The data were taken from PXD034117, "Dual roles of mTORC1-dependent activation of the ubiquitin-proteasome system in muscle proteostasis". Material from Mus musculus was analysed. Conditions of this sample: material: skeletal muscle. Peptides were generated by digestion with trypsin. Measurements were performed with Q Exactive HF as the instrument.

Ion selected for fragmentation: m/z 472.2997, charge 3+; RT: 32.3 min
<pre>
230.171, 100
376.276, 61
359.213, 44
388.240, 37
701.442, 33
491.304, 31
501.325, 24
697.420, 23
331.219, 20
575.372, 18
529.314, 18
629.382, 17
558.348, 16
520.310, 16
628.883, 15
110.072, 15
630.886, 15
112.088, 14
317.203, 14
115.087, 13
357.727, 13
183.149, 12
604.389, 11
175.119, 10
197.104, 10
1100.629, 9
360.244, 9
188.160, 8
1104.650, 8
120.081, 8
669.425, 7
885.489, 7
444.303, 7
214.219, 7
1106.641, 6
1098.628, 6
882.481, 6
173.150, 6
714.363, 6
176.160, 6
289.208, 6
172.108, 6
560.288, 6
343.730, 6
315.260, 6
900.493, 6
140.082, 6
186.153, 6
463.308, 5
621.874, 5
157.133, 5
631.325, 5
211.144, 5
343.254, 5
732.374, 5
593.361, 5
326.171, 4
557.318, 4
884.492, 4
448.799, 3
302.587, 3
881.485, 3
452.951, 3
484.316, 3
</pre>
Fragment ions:
112.09	imm. R-NH3
230.17	tag ion
289.21	a1
317.20	b1
326.17	internal-PLD
357.73	b5++
360.24	a2
376.28	y1
388.24	b2
491.30	y2
501.33	b3
520.31	b8++
558.35	b4
604.39	y3
697.42	b5-NH3
701.44	y4
Leading candidate: [+229.1629]-SALGRPLDK[+229.1629] - 0.99
Modifications: a TMT 6/10/11-plex tag on the N-terminus and a TMT 6/10/11-plex tag on K9; Share of listed intensity explained: 50%; Bonds covered: 8 of 8; Taxon: Mus musculus; Measured neutral mass: 1413.877 Da; Residues whose order the peaks leave open: none